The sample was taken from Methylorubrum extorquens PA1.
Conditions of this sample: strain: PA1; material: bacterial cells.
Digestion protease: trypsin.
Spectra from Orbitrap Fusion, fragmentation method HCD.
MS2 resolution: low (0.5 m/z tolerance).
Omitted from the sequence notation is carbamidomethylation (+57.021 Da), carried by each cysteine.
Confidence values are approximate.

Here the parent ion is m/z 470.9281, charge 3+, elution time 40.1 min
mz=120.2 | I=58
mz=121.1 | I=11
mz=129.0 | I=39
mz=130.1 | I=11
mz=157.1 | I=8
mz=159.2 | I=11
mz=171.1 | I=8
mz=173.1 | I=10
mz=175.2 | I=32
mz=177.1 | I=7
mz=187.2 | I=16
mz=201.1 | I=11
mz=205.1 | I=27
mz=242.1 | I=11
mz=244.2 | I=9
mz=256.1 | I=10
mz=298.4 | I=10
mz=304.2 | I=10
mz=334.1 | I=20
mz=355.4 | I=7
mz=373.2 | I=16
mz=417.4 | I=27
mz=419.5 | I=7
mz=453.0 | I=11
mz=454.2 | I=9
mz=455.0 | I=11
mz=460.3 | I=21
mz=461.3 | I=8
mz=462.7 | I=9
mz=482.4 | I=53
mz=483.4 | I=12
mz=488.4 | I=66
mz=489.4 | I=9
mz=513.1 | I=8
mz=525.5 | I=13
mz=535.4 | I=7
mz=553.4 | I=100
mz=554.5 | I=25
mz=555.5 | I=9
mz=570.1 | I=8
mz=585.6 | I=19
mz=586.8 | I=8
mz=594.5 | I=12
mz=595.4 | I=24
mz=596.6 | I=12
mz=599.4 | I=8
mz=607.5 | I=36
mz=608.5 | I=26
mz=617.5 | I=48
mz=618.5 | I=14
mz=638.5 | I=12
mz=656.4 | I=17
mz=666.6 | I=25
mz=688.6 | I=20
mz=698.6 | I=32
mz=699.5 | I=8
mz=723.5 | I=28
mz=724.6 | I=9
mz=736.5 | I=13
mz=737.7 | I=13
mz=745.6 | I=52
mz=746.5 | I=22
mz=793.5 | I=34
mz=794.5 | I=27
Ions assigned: y_1 +R at 175.2, y_2 +E at 304.2, y_3 +I at 417.4, y_4 +A at 488.4, y_5 +E at 617.5, y_7 +GA at 745.6, y_7^2+ at 373.2, b_3^2+ +RVP at 177.1, b_4 +E at 482.4, b_5 +A at 553.4, b_6 +L at 666.6, b_7 +G at 723.5, y_5-H2O at 599.4, b_5-H2O at 535.4, a_5 at 525.5, b_2^2+ or a_1 at 129.0, b_4 iso1 at 483.4, y_4 iso1 at 489.4, y_5 iso1 at 618.5, b_7 iso1 at 724.6, y_7 iso1 at 746.5
Top candidate: RVPEALGAEAIER
Posterior probability: 99%
Mods: none; Monoisotopic mass: 1409.7627 Da; Precursor error: -0.1 ppm; Precursor neutral mass: 1409.762 Da; Order not fixed by the main ion series: R1-P3